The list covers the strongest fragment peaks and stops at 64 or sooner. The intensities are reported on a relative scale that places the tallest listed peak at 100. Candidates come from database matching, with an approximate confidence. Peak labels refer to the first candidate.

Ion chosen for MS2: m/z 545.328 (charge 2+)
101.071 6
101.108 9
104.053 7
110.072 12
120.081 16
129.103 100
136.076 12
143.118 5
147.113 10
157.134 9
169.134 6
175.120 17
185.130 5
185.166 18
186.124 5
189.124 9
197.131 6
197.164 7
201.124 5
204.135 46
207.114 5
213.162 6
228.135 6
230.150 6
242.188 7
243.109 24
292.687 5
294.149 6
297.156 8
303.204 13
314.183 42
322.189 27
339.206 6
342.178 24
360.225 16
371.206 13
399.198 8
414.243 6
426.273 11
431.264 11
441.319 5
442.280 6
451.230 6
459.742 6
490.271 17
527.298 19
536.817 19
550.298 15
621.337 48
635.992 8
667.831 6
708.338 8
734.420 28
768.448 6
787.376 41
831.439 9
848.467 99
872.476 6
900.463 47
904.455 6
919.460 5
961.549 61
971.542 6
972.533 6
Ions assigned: y1 175.120; y2 322.189; y3 451.230; y4 550.298; y5 621.337; y6 734.420; y7 848.467; y8 961.549; b2 242.188; y7-NH3 831.439; b3-NH3 339.206; a1 101.108; prec-NH3++ 536.817; Imm-F 120.081
Call: KLNLAVEFR
Posterior probability: 99%
Mods: none
Calculated monoisotopic mass: 1088.6342 Da
Intensity explained: 35%
Protein match: Ubiquinone/menaquinone biosynthesis C-methylase UbiE (SAMN02745219_02704, A0A1M6JTX8)
Residues: 95-103
Order not shown by the fragments: none

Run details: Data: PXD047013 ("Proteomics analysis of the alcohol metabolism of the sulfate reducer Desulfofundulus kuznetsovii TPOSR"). The sample originates from Desulfofundulus sp. TPOSR. The sample: strain: TPOSR (DSM 110707); genome: GCF_011393055.1; material: cells; treatment: lactate (20 mM) as electron donor; time: mid-exponential phase. Digestion was done with trypsin. MS2 spectra: HCD, acquired on Orbitrap Exploris 480.